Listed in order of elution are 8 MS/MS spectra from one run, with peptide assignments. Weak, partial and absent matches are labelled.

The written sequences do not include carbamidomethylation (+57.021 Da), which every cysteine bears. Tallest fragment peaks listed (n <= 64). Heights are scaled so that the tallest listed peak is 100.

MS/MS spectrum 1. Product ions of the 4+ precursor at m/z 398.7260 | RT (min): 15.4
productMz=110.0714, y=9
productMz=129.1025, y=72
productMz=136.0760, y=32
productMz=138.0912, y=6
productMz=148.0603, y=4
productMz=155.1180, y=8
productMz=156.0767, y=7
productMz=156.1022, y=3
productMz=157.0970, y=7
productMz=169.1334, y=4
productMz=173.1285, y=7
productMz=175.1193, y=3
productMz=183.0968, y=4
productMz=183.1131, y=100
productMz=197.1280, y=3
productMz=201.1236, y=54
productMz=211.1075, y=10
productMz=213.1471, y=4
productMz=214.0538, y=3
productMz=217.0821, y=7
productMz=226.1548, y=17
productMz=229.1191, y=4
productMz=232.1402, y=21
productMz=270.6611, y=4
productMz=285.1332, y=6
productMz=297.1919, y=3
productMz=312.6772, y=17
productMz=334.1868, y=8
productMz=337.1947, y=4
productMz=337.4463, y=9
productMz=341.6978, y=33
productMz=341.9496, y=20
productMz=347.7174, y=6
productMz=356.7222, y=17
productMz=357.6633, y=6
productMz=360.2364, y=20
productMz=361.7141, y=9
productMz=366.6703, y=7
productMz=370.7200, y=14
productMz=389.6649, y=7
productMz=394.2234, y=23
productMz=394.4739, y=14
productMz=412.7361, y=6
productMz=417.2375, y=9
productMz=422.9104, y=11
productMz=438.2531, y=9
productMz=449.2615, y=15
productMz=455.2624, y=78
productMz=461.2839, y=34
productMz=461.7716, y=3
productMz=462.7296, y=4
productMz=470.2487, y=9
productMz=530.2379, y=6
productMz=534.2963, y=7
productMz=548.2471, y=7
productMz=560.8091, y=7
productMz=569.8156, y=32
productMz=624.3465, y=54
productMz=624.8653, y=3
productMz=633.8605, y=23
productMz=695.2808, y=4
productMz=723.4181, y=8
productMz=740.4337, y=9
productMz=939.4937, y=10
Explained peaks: 175.1193: y1 +R; 232.1402: y2 +G; 360.2364: y3 +K; 461.2839: y4 +T; 624.3465: y5 +Y; 312.6772: y5++; 723.4181: y6 +V; 412.7361: y7++ +T; 939.4937: y8 +D; 470.2487: y8++; 534.2963: y9++ +K; 569.8156: y10++ +A; 633.8605: y11++ +K; 422.9104: y11+++; 455.2624: y12+++ +P; 341.6978: y12++++; 229.1191: b2 +EV; 560.8091: y10-H2O++; 211.1075: b2-H2O; 201.1236: a2; 394.2234: p-H2O++++; 394.4739: p-NH3++++; 169.1334: int VP-CO; 197.1280: int VP; 217.0821: int DT; 226.1548: int PK; 297.1919: int PKA; 136.0760: Imm-Y; 341.9496: y12++++ 13C
Suggested sequence: EVPKAKDTVYTKGR (confidence 99%)
Modifications: none; Species: Homo sapiens; Residues whose order the peaks leave open: E1-V2

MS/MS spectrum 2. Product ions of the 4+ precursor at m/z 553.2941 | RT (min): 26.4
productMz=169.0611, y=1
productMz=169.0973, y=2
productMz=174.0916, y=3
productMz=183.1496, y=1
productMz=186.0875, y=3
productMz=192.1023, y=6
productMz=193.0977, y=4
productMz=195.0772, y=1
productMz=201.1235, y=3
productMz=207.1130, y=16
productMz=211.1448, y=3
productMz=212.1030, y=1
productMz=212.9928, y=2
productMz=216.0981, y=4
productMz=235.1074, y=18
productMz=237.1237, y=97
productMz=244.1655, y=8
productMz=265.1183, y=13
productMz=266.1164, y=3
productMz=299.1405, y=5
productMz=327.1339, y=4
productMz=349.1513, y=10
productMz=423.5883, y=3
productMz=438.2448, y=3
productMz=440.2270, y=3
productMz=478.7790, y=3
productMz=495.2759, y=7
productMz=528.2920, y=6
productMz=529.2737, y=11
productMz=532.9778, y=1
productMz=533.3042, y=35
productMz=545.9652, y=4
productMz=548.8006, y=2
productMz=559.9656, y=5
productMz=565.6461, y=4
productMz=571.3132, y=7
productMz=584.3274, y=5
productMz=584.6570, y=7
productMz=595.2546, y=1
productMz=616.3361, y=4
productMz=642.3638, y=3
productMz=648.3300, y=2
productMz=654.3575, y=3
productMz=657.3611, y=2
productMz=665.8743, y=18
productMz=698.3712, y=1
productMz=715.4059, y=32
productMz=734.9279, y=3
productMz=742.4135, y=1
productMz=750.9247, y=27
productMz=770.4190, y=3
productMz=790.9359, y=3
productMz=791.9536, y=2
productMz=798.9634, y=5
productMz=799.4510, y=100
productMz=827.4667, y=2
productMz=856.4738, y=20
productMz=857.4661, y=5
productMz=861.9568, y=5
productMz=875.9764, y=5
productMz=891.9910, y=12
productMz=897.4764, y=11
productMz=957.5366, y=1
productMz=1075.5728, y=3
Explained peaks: 529.2737: y4; 642.3638: y5 +I; 770.4190: y6 +Q; 1075.5728: y9 +PHA; 616.3361: y10++ +R; 665.8743: y11++ +V; 715.4059: y12++ +V; 750.9247: y13++ +A; 799.4510: y14++ +P; 533.3042: y14+++; 856.4738: y15++ +N; 571.3132: y15+++; 891.9910: y16++ +A; 265.1183: b2 +TY; 657.3611: y11-NH3++; 742.4135: y13-NH3++; 790.9359: y14-NH3++; 595.2546: b5-H2O; 237.1237: a2; 169.0973: int PA; 183.1496: int IP-CO; 186.0875: int AN; 207.1130: int YA-CO; 211.1448: int IP; 212.1030: int NP; 235.1074: int YA; 299.1405: int YY-CO; 327.1339: int YY; 349.1513: int YAN
Suggested sequence: TYYANPAVVRPHAQIPQRQ(+0.98) (confidence 65%); alternatively TYYANPAVVRPHAQIPQ(+0.98)RQ (confidence 30%)
The doubt is over which residue is modified.
Species: Homo sapiens

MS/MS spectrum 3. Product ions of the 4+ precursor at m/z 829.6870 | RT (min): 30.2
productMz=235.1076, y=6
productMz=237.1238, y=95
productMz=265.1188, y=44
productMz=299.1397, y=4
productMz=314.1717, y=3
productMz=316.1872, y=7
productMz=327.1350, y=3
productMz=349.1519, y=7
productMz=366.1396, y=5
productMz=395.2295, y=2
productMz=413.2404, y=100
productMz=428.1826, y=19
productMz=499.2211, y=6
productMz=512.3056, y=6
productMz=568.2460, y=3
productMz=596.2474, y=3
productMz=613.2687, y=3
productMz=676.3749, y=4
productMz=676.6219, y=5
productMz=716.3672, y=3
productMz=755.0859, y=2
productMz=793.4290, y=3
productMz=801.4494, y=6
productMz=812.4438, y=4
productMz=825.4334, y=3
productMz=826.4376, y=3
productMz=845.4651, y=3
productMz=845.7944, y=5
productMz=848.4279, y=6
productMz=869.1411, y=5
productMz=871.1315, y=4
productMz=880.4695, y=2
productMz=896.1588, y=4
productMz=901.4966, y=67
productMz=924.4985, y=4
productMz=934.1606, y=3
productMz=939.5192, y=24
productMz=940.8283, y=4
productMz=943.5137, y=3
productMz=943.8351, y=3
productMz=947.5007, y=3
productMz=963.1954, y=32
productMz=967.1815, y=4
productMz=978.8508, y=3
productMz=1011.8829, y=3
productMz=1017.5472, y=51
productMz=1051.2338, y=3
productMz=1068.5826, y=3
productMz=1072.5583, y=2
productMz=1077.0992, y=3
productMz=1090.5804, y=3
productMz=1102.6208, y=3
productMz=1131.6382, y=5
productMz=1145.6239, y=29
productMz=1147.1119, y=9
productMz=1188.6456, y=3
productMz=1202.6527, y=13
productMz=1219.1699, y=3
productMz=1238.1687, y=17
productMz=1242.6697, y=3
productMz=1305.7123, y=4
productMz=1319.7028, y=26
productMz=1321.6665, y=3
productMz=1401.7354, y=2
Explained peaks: 316.1872: y3 +PTV; 413.2404: y4 +P; 848.4279: y8; 1090.5804: y19++; 812.4438: y21+++ +VR; 845.4651: y22+++ +V; 869.1411: y23+++ +A; 901.4966: y24+++ +P; 939.5192: y25+++ +N; 963.1954: y26+++ +A; 1017.5472: y27+++ +Y; 265.1188: b2 +TY; 428.1826: b3 +Y; 499.2211: b4 +A; 613.2687: b5 +N; 395.2295: y4-H2O; 943.5137: y9-H2O; 237.1238: a2; 235.1076: int YA; 299.1397: int YY-CO; 327.1350: int YY; 349.1519: int YAN; 845.7944: y22+++ 13C
Suggested sequence: TYYANPAVVRPHAQIPQRQYLPNSHPPTV at M+1 (confidence 90%)
Modifications: none; Species: Homo sapiens; Residues whose order the peaks leave open: T1-Y2, V9-R10, P11-L21, P22-H25, P27-V29

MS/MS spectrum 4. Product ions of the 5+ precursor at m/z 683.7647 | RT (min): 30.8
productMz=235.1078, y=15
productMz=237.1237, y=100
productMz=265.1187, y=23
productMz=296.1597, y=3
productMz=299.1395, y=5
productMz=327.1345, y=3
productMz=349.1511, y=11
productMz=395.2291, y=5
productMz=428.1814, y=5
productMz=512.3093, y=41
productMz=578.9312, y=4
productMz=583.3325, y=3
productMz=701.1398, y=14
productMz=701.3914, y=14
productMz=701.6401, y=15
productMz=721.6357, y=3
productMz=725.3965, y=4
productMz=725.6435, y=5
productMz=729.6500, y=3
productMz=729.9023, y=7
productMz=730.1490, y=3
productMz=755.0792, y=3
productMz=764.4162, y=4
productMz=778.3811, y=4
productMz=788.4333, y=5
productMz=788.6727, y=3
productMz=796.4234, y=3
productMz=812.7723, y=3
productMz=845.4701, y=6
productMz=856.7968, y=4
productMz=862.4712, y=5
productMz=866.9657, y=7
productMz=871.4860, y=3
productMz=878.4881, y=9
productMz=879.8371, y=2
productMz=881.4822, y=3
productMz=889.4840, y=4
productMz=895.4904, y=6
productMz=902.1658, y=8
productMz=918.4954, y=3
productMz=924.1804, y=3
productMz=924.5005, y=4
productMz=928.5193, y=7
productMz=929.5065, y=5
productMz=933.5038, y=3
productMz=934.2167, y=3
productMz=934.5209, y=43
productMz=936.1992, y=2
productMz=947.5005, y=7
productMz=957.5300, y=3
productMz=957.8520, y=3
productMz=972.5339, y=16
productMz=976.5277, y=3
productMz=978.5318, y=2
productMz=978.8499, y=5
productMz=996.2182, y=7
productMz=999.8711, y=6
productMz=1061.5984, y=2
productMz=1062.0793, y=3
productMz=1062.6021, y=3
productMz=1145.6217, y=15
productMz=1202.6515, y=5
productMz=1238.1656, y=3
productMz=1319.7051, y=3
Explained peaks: 512.3093: y5; 947.5005: y9; 866.9657: y15++; 845.4701: y22+++; 878.4881: y23+++ +V; 902.1658: y24+++ +A; 934.5209: y25+++ +P; 972.5339: y26+++ +N; 996.2182: y27+++ +A; 265.1187: b2 +TY; 428.1814: b3 +Y; 978.5318: y17-H2O++; 237.1237: a2; 235.1078: int YA; 296.1597: int PPT; 299.1395: int YY-CO; 327.1345: int YY; 349.1511: int YAN; 395.2291: int PPTV
Suggested sequence: TYYANPAVVRPHAQIPQRQYLPNSHPPTVV at M+1 (confidence 90%)
Modifications: none; Species: Homo sapiens; Residues whose order the peaks leave open: T1-Y2, V9-I15, P16-L21, P22-H25, P26-V30

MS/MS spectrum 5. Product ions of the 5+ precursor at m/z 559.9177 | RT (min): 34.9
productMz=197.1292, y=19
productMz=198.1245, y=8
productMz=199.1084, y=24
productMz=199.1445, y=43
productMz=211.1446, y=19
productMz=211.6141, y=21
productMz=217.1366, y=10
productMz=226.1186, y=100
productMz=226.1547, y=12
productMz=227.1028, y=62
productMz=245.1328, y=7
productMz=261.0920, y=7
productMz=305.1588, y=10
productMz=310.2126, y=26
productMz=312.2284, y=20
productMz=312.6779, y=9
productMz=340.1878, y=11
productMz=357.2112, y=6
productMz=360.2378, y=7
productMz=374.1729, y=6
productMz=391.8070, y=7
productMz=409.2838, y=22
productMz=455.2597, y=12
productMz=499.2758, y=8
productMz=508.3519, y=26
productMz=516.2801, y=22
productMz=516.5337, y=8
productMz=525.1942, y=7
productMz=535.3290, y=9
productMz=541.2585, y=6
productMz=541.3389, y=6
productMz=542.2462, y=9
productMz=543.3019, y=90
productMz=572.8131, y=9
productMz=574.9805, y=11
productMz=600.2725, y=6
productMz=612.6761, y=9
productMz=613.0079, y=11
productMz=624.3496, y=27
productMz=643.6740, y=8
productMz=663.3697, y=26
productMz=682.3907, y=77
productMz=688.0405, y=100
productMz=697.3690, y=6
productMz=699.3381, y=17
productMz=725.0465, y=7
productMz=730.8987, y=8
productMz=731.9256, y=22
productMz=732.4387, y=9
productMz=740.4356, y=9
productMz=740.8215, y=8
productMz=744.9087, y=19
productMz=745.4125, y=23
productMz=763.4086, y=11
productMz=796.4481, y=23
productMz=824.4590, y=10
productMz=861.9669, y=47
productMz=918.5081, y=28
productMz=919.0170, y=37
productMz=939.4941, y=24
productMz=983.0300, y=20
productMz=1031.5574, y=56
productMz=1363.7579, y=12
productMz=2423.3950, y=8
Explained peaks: 360.2378: y3 +KGR; 624.3496: y5 +YT; 312.6779: y5++; 824.4590: y7 +TV; 939.4941: y8 +D; 682.3907: y12++; 455.2597: y12+++; 731.9256: y13++ +V; 796.4481: y14++ +E; 861.9669: y15++ +M; 574.9805: y15+++; 918.5081: y16++ +I; 612.6761: y16+++; 983.0300: y17++ +E; 1031.5574: y18++ +P; 688.0405: y18+++; 199.1445: b2 +VV; 312.2284: b3 +L; 409.2838: b4 +P; 508.3519: b5 +V; 197.1292: int PV; 198.1245: int PQ-CO; 199.1084: int PE-CO; 211.1446: int LP; 217.1366: int IM-CO; 226.1186: int PQ; 226.1547: int PK; 227.1028: int PE; 245.1328: int IM; 261.0920: int ME; 310.2126: int VLP; 340.1878: int PEI; 374.1729: int EIM; 600.2725: int PEIME; 699.3381: int PEIMEV; 613.0079: y16+++ 13C; 919.0170: y16++ 13C
Suggested sequence: VVLPVPQPEIMEVPKAKDTVYTKGR at M+1 (confidence 90%)
Modifications: none; Species: Homo sapiens; Residues whose order the peaks leave open: P6-Q7, P14-K17, T19-V20, Y21-T22, K23-R25

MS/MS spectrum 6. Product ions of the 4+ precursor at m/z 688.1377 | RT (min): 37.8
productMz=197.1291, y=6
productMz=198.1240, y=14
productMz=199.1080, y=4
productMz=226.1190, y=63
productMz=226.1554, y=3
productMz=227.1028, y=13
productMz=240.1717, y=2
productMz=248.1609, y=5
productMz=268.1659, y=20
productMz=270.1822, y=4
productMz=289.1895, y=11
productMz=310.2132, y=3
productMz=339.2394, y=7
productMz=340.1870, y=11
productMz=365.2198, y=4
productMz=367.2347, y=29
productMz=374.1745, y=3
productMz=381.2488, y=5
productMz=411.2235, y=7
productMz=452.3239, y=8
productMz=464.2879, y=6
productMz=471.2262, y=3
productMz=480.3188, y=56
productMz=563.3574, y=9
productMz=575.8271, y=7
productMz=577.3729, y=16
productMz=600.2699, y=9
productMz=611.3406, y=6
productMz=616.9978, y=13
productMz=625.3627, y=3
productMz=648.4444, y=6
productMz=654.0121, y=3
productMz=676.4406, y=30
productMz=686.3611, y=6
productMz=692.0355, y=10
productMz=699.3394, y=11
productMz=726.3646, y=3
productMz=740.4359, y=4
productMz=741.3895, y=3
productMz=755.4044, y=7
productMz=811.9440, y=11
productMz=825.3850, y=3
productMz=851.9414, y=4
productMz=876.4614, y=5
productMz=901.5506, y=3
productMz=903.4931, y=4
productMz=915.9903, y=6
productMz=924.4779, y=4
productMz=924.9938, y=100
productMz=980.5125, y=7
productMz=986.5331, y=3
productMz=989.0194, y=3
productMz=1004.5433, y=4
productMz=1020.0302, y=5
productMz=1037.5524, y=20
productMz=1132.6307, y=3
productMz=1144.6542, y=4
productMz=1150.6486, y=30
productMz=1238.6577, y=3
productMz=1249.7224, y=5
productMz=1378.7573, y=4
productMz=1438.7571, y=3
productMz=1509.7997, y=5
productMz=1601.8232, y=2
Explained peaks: 248.1609: y2 +TK; 411.2235: y3 +Y; 611.3406: y5 +TV; 726.3646: y6 +D; 1150.6486: y10; 575.8271: y10++; 1249.7224: y11 +V; 625.3627: y11++; 1378.7573: y12 +E; 1509.7997: y13 +M; 755.4044: y13++; 811.9440: y14++ +I; 876.4614: y15++ +E; 924.9938: y16++ +P; 616.9978: y16+++; 989.0194: y17++ +Q; 1037.5524: y18++ +P; 692.0355: y18+++; 268.1659: b3 +PAV; 367.2347: b4 +V; 480.3188: b5 +L; 577.3729: b6 +P; 676.4406: b7 +V; 901.5506: b9 +PQ; 1132.6307: y10-H2O; 915.9903: y16-H2O++; 980.5125: y17-NH3++; 240.1717: a3; 339.2394: a4; 452.3239: a5; 648.4444: a7; 197.1291: int PV; 198.1240: int PQ-CO; 199.1080: int PE-CO; 226.1190: int PQ; 226.1554: int PK; 227.1028: int PE; 270.1822: int AVV; 310.2132: int VLP; 340.1870: int PEI; 374.1745: int EIM; 471.2262: int PEIM; 600.2699: int PEIME; 699.3394: int PEIMEV
Suggested sequence: PAVVLPVPQPEIMEVPKAKDTVYTK (confidence 99%)
Modifications: none; Species: Homo sapiens; Residues whose order the peaks leave open: P1-V3, P16-K19, T21-V22, T24-K25

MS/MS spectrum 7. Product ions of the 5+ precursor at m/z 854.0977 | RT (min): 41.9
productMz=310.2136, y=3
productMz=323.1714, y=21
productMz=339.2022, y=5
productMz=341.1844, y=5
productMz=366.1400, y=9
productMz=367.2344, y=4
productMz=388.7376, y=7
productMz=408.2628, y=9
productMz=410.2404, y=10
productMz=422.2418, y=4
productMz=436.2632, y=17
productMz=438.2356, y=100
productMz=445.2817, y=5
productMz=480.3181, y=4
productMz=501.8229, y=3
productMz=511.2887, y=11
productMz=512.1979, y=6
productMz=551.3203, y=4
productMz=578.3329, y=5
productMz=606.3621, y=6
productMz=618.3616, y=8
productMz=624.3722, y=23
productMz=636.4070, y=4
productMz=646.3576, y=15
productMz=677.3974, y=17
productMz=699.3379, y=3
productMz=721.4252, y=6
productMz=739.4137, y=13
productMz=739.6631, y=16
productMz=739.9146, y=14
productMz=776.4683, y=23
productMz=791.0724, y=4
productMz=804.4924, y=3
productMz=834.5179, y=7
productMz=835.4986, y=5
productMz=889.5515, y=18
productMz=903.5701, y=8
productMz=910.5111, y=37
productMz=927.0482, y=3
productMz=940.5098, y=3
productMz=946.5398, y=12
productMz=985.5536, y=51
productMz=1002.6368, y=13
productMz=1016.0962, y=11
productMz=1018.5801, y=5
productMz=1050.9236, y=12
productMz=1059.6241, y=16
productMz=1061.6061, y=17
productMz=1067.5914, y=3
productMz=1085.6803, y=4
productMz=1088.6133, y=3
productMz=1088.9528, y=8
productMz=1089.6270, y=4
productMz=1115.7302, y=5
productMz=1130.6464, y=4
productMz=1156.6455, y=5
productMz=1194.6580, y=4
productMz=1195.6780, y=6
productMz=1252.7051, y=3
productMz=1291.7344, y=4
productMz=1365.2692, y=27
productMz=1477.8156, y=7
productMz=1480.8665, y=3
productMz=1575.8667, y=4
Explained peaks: 1291.7344: y11; 1016.0962: y18++; 1195.6780: y21++ +MEV; 1365.2692: y24++ +PEI; 910.5111: y24+++; 1477.8156: y26++ +PQ; 985.5536: y26+++; 1018.5801: y27+++ +V; 1575.8667: y28++ +P; 1050.9236: y28+++; 1088.6133: y29+++ +L; 636.4070: b6; 804.4924: b8 +PA; 903.5701: b9 +V; 1002.6368: b10 +V; 1115.7302: b11 +L; 310.2136: int VLP; 323.1714: int PQP; 367.2344: int PAVV; 410.2404: int PLAQ; 422.2418: int PVPQ; 480.3181: int PAVVL; 578.3329: int PLAQPA; 699.3379: int PEIMEV; 1088.9528: y29+++ 13C
Suggested sequence: ILPLAQPAVVLPVPQPEIMEVPKAKDTVYTKGRVMPVLK at M+1 (confidence 90%)
Modifications: none; Species: Homo sapiens; Residues whose order the peaks leave open: I1-Q6, P7-A8, P14-Q15, P16-I18, M19-V21, P22-V28, Y29-K39

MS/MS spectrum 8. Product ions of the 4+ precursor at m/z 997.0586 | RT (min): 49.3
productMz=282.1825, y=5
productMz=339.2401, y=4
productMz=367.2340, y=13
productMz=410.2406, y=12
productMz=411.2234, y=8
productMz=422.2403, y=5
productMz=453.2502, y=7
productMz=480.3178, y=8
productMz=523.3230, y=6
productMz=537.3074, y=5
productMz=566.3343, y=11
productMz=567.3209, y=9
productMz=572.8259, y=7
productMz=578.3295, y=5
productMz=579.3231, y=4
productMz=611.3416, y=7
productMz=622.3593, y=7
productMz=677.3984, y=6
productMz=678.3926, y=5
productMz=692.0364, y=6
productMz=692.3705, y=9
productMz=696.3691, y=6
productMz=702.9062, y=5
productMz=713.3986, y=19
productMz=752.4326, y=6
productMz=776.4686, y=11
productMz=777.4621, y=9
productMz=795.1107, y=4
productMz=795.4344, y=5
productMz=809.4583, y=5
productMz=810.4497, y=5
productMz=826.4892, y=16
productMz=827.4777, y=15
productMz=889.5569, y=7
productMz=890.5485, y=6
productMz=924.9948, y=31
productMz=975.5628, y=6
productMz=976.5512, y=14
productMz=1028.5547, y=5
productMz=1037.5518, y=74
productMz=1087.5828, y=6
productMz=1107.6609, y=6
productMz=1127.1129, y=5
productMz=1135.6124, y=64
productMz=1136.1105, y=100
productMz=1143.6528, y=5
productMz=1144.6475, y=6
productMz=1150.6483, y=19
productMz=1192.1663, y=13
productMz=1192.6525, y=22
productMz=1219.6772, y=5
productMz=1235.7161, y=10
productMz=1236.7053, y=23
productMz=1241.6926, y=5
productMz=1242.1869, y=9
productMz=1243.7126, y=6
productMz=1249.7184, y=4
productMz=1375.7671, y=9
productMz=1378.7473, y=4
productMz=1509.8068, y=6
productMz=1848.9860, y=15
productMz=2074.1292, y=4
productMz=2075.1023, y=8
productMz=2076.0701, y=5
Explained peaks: 411.2234: y3 +YTK; 611.3416: y5 +TV; 1150.6483: y10; 1249.7184: y11 +V; 1378.7473: y12 +E; 1509.8068: y13 +M; 1848.9860: y16 +PEI; 924.9948: y16++; 1037.5518: y18++ +PQ; 692.0364: y18+++; 1135.6124: y20++ +PV; 1192.1663: y21++ +L; 795.1107: y21+++; 1241.6926: y22++ +V; 713.3986: b6; 826.4892: b7 +L; 1107.6609: b10 +PLA; 1236.7053: b11 +Q(+0.98); 567.3209: y10-NH3++; 1028.5547: y18-H2O++; 1127.1129: y20-NH3++; 696.3691: b6-NH3; 809.4583: b7-NH3; 1219.6772: b11-NH3; 282.1825: int PLA; 367.2340: int PAVV; 422.2403: int PVPQ; 453.2502: int LPQN; 480.3178: int PAVVL; 566.3343: int PQNIL; 692.3705: y18+++ 13C; 1136.1105: y20++ 13C; 1242.1869: y22++ 13C
Suggested sequence: FLPQNILPLAQ(+0.98)PAVVLPVPQPEIMEVPKAKDTVYTK (confidence 90%)
Modifications: deamidation on Q11; Species: Homo sapiens; Residues whose order the peaks leave open: F1-I6, P8-A10, P12-V14, P17-V18, P19-Q20, P21-I23, P27-D31, T32-V33, Y34-K36

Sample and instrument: Organism of origin: Homo sapiens. Breast milk peptide extracts analysed by HPLC-high resolution MS/MS on a Q Exactive instrument; peptides matched to bovine milk proteins. Recorded for this sample: material: breast milk. Fragmentation was carried out by HCD.